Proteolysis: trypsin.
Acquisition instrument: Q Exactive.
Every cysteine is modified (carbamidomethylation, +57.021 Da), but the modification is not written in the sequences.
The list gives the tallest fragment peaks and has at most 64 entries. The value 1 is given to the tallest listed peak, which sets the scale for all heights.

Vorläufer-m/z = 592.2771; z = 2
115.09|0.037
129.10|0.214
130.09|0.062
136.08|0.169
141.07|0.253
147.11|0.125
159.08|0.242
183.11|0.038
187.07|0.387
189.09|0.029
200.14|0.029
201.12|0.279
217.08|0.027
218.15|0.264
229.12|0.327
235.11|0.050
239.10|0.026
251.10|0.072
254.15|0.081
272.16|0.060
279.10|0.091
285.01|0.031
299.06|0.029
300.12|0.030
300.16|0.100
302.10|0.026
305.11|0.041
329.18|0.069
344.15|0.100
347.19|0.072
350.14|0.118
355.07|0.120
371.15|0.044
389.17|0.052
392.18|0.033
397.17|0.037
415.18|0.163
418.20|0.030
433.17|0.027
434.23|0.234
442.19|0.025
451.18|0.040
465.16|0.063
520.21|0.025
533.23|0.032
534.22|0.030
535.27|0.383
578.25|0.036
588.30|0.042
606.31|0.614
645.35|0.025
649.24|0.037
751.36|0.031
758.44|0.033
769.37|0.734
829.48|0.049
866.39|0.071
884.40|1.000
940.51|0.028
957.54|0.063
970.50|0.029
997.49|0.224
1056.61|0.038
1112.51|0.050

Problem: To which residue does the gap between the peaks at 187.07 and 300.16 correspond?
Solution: The step is 113.09; leucine or isoleucine (L/I) has residue mass 113.08 and matches it.

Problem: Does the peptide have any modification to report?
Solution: No.

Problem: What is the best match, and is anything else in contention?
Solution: ADIDYATSEAK, 99%

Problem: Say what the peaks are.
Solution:
| m/z | ion |
|---|---|
| 129.10 | y1-H2O |
| 130.09 | y1-NH3 |
| 136.08 | Imm-Y |
| 147.11 | y1 |
| 159.08 | a2 |
| 187.07 | b2 |
| 189.09 | internal-TS |
| 200.14 | y2-H2O |
| 201.12 | y2-NH3 |
| 217.08 | internal-SE |
| 218.15 | y2 |
| 229.12 | internal-DI |
| 235.11 | internal-YA |
| 251.10 | internal-DY-CO |
| 272.16 | a3 |
| 279.10 | internal-DY |
| 300.16 | b3 |
| 329.18 | y3-H2O |
| 344.15 | internal-DID |
| 347.19 | y3 |
| 350.14 | internal-DYA |
| 389.17 | internal-ATSE |
| 392.18 | internal-IDY |
| 397.17 | b4-H2O |
| 415.18 | b4 |
| 434.23 | y4 |
| 451.18 | internal-DYAT |
| 535.27 | y5 |
| 578.25 | b5 |
| 588.30 | y6-H2O |
| 606.31 | y6 |
| 751.36 | y7-H2O |
| 769.37 | y7 |
| 866.39 | y8-H2O |
| 884.40 | y8 |
| 997.49 | y9 |
| 1112.51 | y10 |

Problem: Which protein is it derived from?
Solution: Small ribosomal subunit protein uS3 (rpsC, Q2SU33, Burkholderia thailandensis), residues 180 to 190.

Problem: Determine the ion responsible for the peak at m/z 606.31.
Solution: m/z 606.31 is labelled y6, which refers to the last 6 residues (ATSEAK), charge 1+.

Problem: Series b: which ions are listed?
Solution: b2, b3, b4 and b5.

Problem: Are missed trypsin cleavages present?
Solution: Missed cleavages: none.